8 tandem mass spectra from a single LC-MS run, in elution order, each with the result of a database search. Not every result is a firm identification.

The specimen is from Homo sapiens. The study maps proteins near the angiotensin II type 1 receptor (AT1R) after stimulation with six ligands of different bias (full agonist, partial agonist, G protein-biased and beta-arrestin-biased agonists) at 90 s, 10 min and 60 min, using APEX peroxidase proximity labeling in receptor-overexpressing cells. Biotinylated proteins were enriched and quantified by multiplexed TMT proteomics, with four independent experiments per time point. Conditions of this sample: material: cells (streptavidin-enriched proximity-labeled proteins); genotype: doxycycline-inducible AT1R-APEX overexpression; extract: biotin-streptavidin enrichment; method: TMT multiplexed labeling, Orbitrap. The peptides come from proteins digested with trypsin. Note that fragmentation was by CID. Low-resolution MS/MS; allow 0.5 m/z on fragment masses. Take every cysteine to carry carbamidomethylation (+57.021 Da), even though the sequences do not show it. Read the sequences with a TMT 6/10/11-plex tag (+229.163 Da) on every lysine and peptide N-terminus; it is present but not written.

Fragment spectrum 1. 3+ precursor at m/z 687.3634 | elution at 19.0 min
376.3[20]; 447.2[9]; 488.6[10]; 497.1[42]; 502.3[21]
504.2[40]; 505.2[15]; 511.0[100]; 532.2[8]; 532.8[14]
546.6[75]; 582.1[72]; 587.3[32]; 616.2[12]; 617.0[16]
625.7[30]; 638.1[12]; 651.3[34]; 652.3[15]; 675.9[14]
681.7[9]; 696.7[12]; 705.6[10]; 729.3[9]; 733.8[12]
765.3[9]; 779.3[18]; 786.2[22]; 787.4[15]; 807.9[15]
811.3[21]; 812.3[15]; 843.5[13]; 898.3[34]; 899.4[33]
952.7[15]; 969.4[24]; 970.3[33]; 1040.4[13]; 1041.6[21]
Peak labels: y(1) +K (376.3); y(2) +A (447.2); y(3) +G (504.2); y(4) +F (651.3); y(5) +C (811.3); y(6) +S (898.3); y(7) +A (969.4); y(8) +A (1040.4); b(5) (729.3); b(6) +G (786.2); b(8)(2+) +PH (511.0); b(9)(2+) +A (546.6); b(10)(2+) +A (582.1); b(11)(2+) +S (625.7); b(13)(2+) +CF (779.3); b(14)(2+) +G (807.9); b(11)-18(2+) (616.2); y(3) isotope (505.2); y(4) isotope (652.3)
Shortlist:
  VANNTGPHAASCFGAK (prob. 99%)

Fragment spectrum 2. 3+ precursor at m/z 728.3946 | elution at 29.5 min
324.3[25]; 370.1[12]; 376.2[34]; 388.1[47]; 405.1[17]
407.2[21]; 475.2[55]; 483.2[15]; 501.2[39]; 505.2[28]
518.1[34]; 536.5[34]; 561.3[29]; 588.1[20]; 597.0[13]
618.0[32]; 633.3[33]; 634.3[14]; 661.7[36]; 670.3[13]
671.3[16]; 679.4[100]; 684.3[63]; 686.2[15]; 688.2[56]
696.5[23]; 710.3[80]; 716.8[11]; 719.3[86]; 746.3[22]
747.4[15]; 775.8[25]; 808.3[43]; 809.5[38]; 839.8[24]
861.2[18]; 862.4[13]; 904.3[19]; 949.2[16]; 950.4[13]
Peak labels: y(1) +K (376.2); y(2) +E (505.2); y(10)(2+) (688.2); b(4) (671.3); b(5) +H (808.3); b(5)(2+) (405.1); b(7)(2+) +PE (518.1); b(8)(2+) +S (561.3); b(9)(2+) +A (597.0); b(10)(2+) +E (661.7); b(11)(2+) +D (719.3); b(12)(2+) +L (775.8); b(13)(2+) +Q(+0.98) (839.8); b(14)(2+) +E (904.3)
Shortlist:
  LIQSHPESAEDLQ(+0.98)EK (prob. 65%)
  LIQSHPESAEDLQEK at M+1 (prob. 10%)
  LIQ(+0.98)SHPESAEDLQEK (prob. 5%)
  something unlisted (prob. 20%)

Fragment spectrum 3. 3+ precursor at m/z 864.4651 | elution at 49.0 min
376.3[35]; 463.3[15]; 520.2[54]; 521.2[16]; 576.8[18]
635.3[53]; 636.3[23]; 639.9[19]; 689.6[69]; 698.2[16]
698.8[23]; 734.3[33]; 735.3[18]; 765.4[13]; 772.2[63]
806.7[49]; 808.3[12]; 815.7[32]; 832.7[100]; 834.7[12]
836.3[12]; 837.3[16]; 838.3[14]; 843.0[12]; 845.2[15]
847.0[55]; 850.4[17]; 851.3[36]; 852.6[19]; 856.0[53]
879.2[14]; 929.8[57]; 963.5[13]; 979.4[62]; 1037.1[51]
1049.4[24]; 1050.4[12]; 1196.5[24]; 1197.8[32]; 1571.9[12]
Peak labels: y(1) +K (376.3); y(2) +S (463.3); y(3) +G (520.2); y(4) +D (635.3); y(5) +V (734.3); y(8) +SVE (1049.4); y(9) +F (1196.5); y(14)(2+) (834.7); y(17)(2+) +VAS (963.5); b(5) (765.4); b(6) +A (836.3); b(9)(2+) +SNN(+0.98) (576.8); b(12)(2+) +GSV (698.8); b(13)(2+) +F (772.2); b(14)(2+) +S (815.7); b(16)(2+) +VE (929.8); b(17)(2+) +V (979.4); b(15)-18(2+) (856.0); b(11)-18(2+) or y(10)-17(2+) (639.9); y(3) isotope (521.2); y(4) isotope (636.3); y(5) isotope (735.3); y(8) isotope (1050.4)
Shortlist:
  VHTVVASNN(+0.98)GSVFSVEVDGSK (prob. 85%)
  VHTVVASN(+0.98)NGSVFSVEVDGSK (prob. 10%)
Too few site-determining ions to place the modification firmly.

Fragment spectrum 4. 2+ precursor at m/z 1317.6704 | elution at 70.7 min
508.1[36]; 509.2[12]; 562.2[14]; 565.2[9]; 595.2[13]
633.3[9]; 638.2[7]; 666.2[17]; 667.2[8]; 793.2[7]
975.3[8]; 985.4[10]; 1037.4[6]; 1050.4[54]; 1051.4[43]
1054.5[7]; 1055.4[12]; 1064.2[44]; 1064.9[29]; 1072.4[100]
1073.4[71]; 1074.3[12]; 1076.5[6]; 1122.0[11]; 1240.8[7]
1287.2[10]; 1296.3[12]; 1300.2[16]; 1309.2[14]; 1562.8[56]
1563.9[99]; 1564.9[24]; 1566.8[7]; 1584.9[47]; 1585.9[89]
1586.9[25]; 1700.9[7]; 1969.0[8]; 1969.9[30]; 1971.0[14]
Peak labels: y(2) +WK (562.2); y(3) +A (633.3); y(7) (1076.5); y(13) (1562.8); y(17) (1969.0); y(17)(2+) (985.4); y(19)(2+) +SA (1064.2); y(20)(2+) +D (1122.0); b(2) +YD (508.1); b(3) +S (595.2); b(4) +A (666.2); b(8) (1072.4); b(8)-18 (1054.5); a(4) (638.2); b(2) isotope (509.2); b(4) isotope (667.2); b(8) isotope (1073.4)
Shortlist:
  YDSAPATDGSGTALGWTVAWK, carrying a sodium ion in place of a proton (+21.982 Da) at an undetermined site (prob. 40%)
  something unlisted (prob. 60%)

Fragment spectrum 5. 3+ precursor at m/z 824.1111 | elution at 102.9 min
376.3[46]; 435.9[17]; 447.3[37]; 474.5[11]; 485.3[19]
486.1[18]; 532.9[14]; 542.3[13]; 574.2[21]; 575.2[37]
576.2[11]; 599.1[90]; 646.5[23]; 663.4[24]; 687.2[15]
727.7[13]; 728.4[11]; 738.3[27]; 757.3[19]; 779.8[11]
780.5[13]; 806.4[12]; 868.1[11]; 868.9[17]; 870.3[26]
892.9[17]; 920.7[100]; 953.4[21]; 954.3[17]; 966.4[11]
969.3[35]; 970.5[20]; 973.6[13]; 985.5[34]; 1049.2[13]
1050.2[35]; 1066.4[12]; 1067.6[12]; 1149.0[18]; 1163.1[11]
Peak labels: y(5) (574.2); y(6) +I (687.2); y(8) +EH (953.4); y(9) +I (1066.4); b(10)(2+) (646.5); b(14)(2+) (892.9); b(19)(2+) (1149.0); y(7)-18 (806.4)
Shortlist:
  FDVN(+0.98)TSAVQVLIEHIGNLDR (prob. 20%)
  FDVNTSAVQ(+0.98)VLIEHIGNLDR (prob. 10%)
  something unlisted (prob. 70%)
Too few site-determining ions to place the modification firmly.

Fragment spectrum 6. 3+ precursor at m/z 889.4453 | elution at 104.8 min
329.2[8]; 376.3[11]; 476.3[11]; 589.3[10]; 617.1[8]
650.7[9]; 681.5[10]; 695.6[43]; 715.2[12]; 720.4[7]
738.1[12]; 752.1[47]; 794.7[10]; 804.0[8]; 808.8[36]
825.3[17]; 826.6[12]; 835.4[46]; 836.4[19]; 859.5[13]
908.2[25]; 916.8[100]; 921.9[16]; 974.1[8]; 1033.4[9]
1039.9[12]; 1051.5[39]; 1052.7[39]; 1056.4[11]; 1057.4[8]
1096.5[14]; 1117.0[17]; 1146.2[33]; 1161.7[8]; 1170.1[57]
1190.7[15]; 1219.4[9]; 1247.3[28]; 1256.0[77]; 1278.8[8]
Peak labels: y(6) (825.3); y(8) +PE (1051.5); y(11)(2+) +E(+21.98)LI (715.2); y(13)(2+) +CE (859.5); y(14)(2+) +N (916.8); y(15)(2+) +D (974.1); y(16)(2+) +M (1039.9); y(17)(2+) +I (1096.5); b(1) +V (329.2); b(2) +F (476.3); b(3) +I (589.3); b(4) +M (720.4); b(5) +D (835.4); b(9)(2+) (695.6); b(10)(2+) +L (752.1); b(11)(2+) +I (808.8); b(13)(2+) +PE (921.9); y(8)-18 (1033.4); b(5) isotope (836.4)
Shortlist:
  VFIMDNCEELIPEYLNFIR, carrying a sodium ion in place of a proton (+21.982 Da) at an undetermined site (prob. 90%)

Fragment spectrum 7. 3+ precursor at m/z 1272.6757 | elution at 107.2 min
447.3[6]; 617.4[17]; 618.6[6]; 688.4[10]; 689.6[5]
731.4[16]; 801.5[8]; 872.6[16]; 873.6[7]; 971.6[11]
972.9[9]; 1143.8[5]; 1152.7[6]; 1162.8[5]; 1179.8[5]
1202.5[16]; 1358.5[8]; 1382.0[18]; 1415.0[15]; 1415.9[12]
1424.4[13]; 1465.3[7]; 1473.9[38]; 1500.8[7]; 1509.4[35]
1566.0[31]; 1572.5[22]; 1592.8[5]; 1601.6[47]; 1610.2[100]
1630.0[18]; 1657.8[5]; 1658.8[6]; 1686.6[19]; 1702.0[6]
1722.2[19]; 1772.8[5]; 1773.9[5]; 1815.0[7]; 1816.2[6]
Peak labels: y(2) +AK (447.3); y(4) +GL (617.4); y(5) +A (688.4); y(6) +L (801.5); y(7) +A (872.6); y(8) +V (971.6); y(12) (1415.0); b(12) (1657.8); y(28)-18(2+) (1610.2); a(11) (1500.8); y(4) isotope (618.6); y(5) isotope (689.6); y(7) isotope (873.6); y(12) isotope (1415.9)
Shortlist:
  PHDIFEANDLFENGNMTQVQTTLVALAGLAK (prob. 90%)

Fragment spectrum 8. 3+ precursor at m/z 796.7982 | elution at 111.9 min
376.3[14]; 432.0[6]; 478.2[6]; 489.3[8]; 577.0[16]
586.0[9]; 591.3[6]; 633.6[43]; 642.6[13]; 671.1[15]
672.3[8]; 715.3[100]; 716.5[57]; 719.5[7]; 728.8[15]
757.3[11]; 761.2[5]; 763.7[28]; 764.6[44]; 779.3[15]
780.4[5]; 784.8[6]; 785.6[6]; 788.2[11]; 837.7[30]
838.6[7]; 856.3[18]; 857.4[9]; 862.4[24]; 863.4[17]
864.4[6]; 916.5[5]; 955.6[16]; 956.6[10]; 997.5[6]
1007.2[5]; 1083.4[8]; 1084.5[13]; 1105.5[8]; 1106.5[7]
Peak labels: y(1) +K (376.3); y(2) +L (489.3); y(4) +PE (715.3); y(5) +F (862.4); y(5)(2+) (432.0); y(8) +GDA (1105.5); b(5) (757.3); b(6) +V (856.3); b(7) +V (955.6); b(9)(2+) +QS (586.0); b(10)(2+) +L (642.6); b(11)(2+) +G (671.1); b(12)(2+) +D (728.8); b(13)(2+) +A (763.7); b(14)(2+) +F (837.7); b(17)(2+) +PEL (1007.2); y(6)-17 (916.5); b(9)-18(2+) (577.0); b(10)-18(2+) (633.6); b(12)-18(2+) (719.5); b(6) isotope (857.4); y(5) isotope (863.4); b(7) isotope (956.6)
Shortlist:
  TLVDVVVQSLGDAFPELK (prob. 99%)